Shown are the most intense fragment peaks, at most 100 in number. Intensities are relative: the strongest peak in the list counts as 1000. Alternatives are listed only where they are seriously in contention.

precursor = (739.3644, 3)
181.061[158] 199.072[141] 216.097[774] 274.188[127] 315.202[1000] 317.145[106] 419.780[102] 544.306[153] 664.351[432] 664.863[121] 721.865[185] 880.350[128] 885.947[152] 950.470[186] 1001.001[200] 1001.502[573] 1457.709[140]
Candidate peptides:
1. SQTETQVDARPAATTN(deam)GATPAK [0.40]
Annotation: 315.202 y3; 544.306 y6; 664.351 y14²⁺; 721.865 y15²⁺; 885.947 y18²⁺; 950.470 y19²⁺; 1001.001 y20²⁺; 216.097 b2; 317.145 b3; 199.072 b2-NH3

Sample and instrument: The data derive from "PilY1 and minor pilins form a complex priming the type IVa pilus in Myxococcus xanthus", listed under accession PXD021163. Sample from Myxococcus xanthus DK 1622. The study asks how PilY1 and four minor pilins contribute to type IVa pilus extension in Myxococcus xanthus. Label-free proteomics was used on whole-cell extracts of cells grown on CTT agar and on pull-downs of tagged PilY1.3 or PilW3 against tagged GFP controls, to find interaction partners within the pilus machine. The sample: strain: DK1622 derivative. The protein sample was treated with trypsin for digestion. Instrument for these spectra: Q Exactive.